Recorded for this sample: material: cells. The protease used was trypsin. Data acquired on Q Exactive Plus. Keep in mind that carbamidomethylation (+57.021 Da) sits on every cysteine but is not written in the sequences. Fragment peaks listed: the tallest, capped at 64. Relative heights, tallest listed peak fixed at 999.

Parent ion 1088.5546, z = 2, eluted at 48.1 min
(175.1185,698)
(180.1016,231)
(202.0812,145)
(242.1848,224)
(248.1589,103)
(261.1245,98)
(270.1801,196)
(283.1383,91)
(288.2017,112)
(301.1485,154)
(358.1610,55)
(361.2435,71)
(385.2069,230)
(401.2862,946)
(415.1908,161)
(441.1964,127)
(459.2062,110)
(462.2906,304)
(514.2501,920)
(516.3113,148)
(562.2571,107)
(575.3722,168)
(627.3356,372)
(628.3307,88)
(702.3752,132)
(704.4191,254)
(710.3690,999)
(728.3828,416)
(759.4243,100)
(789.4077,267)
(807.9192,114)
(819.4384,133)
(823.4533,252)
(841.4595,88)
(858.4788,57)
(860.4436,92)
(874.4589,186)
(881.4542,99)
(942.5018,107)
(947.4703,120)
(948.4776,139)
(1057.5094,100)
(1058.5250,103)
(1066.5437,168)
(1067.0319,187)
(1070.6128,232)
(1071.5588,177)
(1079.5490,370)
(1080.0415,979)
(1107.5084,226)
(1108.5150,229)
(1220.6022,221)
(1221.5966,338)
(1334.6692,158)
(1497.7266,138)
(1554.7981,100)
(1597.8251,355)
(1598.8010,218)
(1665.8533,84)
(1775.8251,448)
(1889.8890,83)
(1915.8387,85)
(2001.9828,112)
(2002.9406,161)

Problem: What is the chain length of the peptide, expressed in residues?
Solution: It has 19 residues.

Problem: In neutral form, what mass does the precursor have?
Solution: Subtract 1.00728 from the m/z and multiply the result by 2: 2175.095 Da.

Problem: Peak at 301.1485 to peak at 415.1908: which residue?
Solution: Gap of 114.0423 observed, consistent with residue mass 114.0429 for asparagine (N).

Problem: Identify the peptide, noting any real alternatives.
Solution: NSVNFPTTQLSERGEDIIR (99%)

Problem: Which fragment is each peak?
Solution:
y1 175.1185
b2 202.0812
b3-H2O 283.1383
y2 288.2017
b3 301.1485
internal EDI 358.1610
y3 401.2862
b4 415.1908
y4 516.3113
b5 562.2571
y5-H2O 627.3356
y5-NH3 628.3307
y6 702.3752
y14 2+ 807.9192
y7-NH3 841.4595
y7 858.4788
y15 2+ 881.4542
y9-NH3 1057.5094
p-H2O 2+ 1079.5490
p-NH3 2+ 1080.0415
y14-NH3 1597.8251
b16 1775.8251
b18 2001.9828

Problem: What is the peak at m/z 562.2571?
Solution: Identity of m/z 562.2571: b5 - the first 5 residues (NSVNF), charge 1+.